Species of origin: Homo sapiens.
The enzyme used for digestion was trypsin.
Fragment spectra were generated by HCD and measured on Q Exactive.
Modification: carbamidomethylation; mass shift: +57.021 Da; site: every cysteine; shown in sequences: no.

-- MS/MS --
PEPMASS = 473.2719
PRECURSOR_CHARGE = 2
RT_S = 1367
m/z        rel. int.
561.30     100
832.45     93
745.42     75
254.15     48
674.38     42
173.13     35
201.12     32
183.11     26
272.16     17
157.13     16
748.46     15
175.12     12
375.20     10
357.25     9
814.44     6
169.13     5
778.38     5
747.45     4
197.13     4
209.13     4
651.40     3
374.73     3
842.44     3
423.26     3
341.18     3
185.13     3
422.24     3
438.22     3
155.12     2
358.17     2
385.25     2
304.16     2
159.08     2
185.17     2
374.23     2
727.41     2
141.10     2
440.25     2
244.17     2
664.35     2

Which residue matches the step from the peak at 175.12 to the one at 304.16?
Observed 129.04, residue mass 129.04, matched to glutamate (E).

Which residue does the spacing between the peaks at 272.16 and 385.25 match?
gap=113.09; residue=leucine or isoleucine (L/I); residue mass=113.08

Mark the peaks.
y1 +R (175.12); y2 +E (304.16); y3 +A (375.20); y5 +SV (561.30); y6 +I (674.38); y7 +A (745.42); y8 +S (832.45); b2 +IS (201.12); b3 +A (272.16); b4 +I (385.25); y3-17 (358.17); y7-18 (727.41); y8-18 (814.44); b2-18 (183.11); b3-18 (254.15); a2 (173.13); a3 (244.17); a4 (357.25); int(AI-28) (157.13); int(SA) (159.08); int(AI) (185.13)

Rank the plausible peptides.
ISAISVAER
Chance of being right: 0.99
Lower-ranked matches: n/a

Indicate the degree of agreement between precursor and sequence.
The error is +0.2 ppm relative to the theoretical m/z of 473.2718.